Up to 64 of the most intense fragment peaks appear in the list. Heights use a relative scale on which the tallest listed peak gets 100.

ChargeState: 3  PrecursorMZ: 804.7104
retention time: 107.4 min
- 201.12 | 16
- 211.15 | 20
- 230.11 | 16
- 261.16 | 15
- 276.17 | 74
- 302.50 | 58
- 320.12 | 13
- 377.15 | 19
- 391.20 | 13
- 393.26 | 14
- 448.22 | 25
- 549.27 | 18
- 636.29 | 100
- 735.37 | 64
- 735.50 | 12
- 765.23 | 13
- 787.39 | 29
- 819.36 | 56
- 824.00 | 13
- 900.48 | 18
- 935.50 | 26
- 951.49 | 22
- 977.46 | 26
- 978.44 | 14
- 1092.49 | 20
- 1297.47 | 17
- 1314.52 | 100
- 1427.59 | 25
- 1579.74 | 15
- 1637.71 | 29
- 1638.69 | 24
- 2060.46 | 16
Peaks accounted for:
201.12  int(IS)
211.15  int(PL)
276.17  y2
377.15  int(GFGD)
391.20  y3
448.22  y4
549.27  y5
636.29  y6
735.37  y7
819.36  y14++
977.46  y9
1092.49  y10
1297.47  y11-NH3
1314.52  y11
1427.59  y12
1637.71  y14
First choice: VVISGFGDPLIC[+119.0041]DNQVSTGDTR - 90%
Precursor mass error: -0.1 ppm; Protein's organism: Homo sapiens; Measured neutral mass: 2411.109 Da; Stretches of unproven order: V1-D8, P9-L10, N14-Q15, T21-R22

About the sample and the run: Species: Homo sapiens. Experimental condition: method: label-free LC-MS/MS, Q Exactive HF-X. The proteins had been digested by trypsin. Fragmentation: HCD.